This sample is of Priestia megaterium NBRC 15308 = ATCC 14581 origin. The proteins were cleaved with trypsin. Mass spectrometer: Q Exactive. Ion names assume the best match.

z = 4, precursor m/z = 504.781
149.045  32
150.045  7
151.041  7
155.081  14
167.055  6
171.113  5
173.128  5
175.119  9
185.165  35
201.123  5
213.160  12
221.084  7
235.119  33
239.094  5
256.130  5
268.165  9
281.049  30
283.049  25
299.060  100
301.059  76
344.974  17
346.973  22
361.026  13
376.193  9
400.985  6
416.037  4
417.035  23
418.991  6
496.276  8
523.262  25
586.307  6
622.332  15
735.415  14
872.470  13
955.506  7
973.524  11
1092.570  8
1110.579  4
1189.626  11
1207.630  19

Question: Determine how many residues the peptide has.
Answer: The peptide has 19 residues.

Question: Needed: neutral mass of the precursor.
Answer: Multiplying (m/z − 1.00728) by 4 gives a neutral mass of 2015.095 Da.

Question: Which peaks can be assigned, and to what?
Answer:
175.119	y1
185.165	a2
213.160	b2
256.130	int(TPG)
268.165	int(PGL)
376.193	y4
496.276	int(PGLID)
523.262	y5
586.307	int(PHTHL)
622.332	y6
735.415	y7
872.470	y8
955.506	y9-H2O
973.524	y9
1092.570	y10-H2O
1110.579	y10
1189.626	y11-H2O
1207.630	y11

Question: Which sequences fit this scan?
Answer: IVTPGLIDPHTHLVFGGSR
How sure: near certain, 99%
Not ruled out: n/a

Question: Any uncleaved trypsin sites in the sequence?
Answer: No.

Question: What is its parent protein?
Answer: Imidazolonepropionase (hutI, A0A0B6AFB6), residues 74 to 92.